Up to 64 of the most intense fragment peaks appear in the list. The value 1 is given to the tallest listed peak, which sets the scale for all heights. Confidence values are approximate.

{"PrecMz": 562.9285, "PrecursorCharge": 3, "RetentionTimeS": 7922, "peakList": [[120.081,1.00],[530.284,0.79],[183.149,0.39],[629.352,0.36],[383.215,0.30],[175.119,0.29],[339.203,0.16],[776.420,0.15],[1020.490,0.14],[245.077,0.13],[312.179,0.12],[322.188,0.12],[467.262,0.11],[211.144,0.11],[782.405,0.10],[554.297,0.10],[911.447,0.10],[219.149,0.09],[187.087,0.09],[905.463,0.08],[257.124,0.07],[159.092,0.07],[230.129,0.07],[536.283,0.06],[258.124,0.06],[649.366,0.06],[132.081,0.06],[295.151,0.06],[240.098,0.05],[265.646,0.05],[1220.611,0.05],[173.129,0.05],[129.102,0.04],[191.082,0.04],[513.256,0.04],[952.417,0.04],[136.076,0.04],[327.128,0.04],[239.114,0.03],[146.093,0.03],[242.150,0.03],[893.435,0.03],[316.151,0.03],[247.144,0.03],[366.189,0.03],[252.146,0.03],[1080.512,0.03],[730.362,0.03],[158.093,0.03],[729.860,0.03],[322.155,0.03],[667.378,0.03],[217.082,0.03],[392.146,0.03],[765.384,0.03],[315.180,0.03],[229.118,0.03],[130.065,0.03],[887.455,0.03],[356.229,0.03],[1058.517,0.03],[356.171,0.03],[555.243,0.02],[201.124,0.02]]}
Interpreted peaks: 175.119 is y(1) | 322.188 is y(2) | 952.417 is y(7) | 1080.512 is y(8) | 258.124 is b(2) | 158.093 is y(1)-17 | 230.129 is a(2) | 120.081 is immonium F | 136.076 is immonium Y | 159.092 is immonium W
Peptide candidates:
- AWYWKEEWADFR, fairly high
PTMs: none; Theoretical neutral mass: 1685.7627 Da; Matched intensity: 27%; Bonds covered: 5 of 11; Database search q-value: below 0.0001

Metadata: Species in the dataset: Leishmania tarentolae and Trypanosoma cruzi cruzi. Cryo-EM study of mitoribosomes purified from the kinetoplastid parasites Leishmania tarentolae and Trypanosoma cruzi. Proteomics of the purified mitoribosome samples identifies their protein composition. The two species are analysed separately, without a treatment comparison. The enzyme used for digestion was trypsin. For these measurements the instrument was Q Exactive.